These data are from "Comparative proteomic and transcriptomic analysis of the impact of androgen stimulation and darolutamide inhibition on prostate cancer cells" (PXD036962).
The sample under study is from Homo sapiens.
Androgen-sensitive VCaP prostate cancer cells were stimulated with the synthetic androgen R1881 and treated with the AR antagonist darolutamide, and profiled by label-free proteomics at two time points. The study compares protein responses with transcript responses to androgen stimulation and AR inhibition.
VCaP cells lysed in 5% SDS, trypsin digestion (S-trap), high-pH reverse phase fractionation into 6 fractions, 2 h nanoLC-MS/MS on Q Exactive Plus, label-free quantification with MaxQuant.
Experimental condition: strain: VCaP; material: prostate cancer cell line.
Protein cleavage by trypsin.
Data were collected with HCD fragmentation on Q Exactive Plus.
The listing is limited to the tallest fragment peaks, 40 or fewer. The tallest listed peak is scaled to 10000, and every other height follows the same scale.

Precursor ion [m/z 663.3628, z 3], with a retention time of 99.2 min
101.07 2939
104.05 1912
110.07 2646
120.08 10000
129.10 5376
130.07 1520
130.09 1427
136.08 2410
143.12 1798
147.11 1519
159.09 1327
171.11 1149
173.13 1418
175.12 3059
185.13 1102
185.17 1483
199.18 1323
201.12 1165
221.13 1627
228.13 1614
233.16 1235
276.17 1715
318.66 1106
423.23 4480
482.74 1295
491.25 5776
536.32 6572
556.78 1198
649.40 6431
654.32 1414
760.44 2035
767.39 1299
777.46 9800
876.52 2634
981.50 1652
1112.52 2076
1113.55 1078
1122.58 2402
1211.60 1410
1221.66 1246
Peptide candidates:
- KSAEHTLVDMVQLLFTR (confidence 99%)
Chemical formula: C88H146N24O26S | Theoretical neutral mass: 1987.0561 Da | Share of listed intensity explained: 67% | Bond coverage: 10 of 16 | Source protein: Golgi-specific brefeldin A-resistance guanine nucleotide exchange factor 1 (GBF1, Q92538) | Neutral mass: 1987.067 Da | Residues whose order the peaks leave open: K1-T6, V8-D9
Ion assignments: 175.12: y1 | 276.17: y2 | 423.23: y3 | 536.32: y4 | 649.40: y5 | 777.46: y6 | 876.52: y7 | 1221.66: y10 | 654.32: b6 | 981.50: b9 | 491.25: b9 2+ | 1211.60: b11 | 760.44: y6-NH3 | 318.66: b6-H2O 2+ | 482.74: b9-NH3 2+ | 228.13: VQ internal | 101.07: Q immonium | 104.05: M immonium | 110.07: H immonium | 120.08: F immonium